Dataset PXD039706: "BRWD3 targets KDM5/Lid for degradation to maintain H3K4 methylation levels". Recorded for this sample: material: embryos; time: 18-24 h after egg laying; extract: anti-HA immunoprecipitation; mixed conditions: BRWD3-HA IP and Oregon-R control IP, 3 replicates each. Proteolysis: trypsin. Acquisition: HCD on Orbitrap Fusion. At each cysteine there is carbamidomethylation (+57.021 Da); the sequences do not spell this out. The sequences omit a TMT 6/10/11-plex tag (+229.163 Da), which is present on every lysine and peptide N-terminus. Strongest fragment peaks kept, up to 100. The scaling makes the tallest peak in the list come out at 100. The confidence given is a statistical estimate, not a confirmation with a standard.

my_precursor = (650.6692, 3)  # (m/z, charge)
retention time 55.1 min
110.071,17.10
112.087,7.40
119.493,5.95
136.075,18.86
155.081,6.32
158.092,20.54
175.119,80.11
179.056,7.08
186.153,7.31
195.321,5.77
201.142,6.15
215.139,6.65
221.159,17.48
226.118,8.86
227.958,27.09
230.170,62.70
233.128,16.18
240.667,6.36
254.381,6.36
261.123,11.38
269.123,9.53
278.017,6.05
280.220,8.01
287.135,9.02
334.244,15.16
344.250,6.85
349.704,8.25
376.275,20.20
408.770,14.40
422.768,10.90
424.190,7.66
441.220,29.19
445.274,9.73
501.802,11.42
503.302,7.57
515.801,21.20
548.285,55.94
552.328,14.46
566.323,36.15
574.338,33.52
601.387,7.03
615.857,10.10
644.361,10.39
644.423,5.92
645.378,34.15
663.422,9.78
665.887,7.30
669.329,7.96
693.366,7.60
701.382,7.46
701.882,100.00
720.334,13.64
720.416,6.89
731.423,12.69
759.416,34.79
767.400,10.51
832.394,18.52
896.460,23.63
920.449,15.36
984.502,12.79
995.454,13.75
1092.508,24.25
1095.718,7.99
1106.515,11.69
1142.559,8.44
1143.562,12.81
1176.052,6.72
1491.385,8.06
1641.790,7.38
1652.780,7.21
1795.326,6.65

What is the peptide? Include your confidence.
ATTAANVPYYIDHER (0.99)

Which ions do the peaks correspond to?
175.119 = y1, 230.170 = whole tag, 759.416 = b6, 645.378 = b5, 574.338 = b4, 441.220 = y3, 1092.508 = y8, 158.092 = y1-17, 136.075 = Y immonium, 832.394 = y6, 110.071 = H immonium, 995.454 = y7, 731.423 = a6, 287.135 = y2-17, 669.329 = y5, 424.190 = y3-17, 503.302 = b3, 112.087 = R-17 immonium

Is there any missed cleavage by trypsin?
No, none.